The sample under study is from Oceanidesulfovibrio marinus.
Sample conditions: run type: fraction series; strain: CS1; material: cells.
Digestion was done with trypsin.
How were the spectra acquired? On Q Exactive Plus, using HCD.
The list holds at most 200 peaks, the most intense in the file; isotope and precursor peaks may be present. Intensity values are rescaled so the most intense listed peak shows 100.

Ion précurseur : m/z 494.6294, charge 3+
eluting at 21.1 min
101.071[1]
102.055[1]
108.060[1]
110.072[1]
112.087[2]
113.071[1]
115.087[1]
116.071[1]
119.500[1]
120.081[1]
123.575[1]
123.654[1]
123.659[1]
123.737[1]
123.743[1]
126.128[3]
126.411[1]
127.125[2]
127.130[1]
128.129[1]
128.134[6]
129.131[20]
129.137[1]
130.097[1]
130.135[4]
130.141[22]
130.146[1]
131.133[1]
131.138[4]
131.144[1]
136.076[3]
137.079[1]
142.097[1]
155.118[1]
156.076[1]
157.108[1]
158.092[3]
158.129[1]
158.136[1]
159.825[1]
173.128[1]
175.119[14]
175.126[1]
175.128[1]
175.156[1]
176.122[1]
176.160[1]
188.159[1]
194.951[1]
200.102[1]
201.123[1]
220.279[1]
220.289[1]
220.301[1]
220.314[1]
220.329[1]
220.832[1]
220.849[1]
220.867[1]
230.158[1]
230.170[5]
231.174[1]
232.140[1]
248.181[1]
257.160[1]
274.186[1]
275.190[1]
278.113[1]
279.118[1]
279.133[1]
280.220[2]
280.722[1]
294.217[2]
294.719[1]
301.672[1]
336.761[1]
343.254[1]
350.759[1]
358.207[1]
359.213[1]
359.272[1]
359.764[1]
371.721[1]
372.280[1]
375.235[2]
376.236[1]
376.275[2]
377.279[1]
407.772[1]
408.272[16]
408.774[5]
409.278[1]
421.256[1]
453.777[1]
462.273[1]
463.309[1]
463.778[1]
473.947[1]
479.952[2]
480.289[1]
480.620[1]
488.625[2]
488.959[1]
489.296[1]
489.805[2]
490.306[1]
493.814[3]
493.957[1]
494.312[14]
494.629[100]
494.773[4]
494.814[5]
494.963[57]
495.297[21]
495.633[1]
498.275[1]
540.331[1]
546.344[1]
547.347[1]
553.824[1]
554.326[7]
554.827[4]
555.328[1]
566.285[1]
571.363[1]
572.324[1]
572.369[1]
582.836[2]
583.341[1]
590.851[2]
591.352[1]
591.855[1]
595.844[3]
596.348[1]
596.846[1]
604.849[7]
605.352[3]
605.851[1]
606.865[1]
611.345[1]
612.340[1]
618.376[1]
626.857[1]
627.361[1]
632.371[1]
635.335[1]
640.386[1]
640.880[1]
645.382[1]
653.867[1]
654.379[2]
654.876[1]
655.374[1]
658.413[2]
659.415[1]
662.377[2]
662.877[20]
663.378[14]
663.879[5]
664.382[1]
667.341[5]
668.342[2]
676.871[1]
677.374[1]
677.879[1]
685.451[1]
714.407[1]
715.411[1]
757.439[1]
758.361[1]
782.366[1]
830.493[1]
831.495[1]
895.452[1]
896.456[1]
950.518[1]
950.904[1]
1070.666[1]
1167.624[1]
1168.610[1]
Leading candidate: (tmt)-K(tmt)IDYETVR
Confidence: 0.99
PTMs: a TMT 6/10/11-plex tag on the N-terminus and a TMT 6/10/11-plex tag on K1; Molecular formula: C61[13C]8H114N14[15N]2O19; Theoretical neutral mass: 1480.8655 Da; Explained intensity: 72%; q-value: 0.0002; Neutral mass: 1480.866 Da
Interpreted peaks: imm. E (102.055); imm. R-NH3 (112.087); reporter ion (126.128); reporter ion (127.125); reporter ion (127.130); reporter ion (128.129); reporter ion (128.134); reporter ion (129.131); reporter ion (129.137); reporter ion (130.135); reporter ion (130.141); reporter ion (130.146); reporter ion (131.133); reporter ion (131.138); reporter ion (131.144); imm. Y (136.076); imm. Y+i (137.079); y1-H2O (157.108); y1-NH3 (158.092); internal TV-CO (173.128); y1 (175.119); internal TV (201.123); cleaved tag (230.170); cleaved tag+i (231.174); y2-NH3 (257.160); y2 (274.186); y2+i (275.190); b1^2 (294.217); b1^2+i (294.719); b2^2 (350.759); y3-NH3 (358.207); y3 (375.235); y3+i (376.236); b3^2 (408.272); b3^2+i (408.774); b3^2+2i (409.278); precursor-H2O^3 (488.625); precursor-H2O^3+i (488.959); precursor-H2O^3+2i (489.296); b4^2 (489.805); b4^2+i (490.306); precursor^3 (494.629); precursor^3+i (494.963); precursor^3+2i (495.297); precursor^3+3i (495.633); b5^2 (554.326); b5^2+i (554.827); b5^2+2i (555.328); b6-H2O^2 (595.844); b6-H2O^2+i (596.348); b6-H2O^2+2i (596.846); b6^2 (604.849); b6^2+i (605.352); b6^2+2i (605.851); b7-H2O^2 (645.382); b7^2 (654.379); b7^2+i (654.876); b7^2+2i (655.374); y5 (667.341); y5+i (668.342); y6 (782.366); y7 (895.452); y7+i (896.456)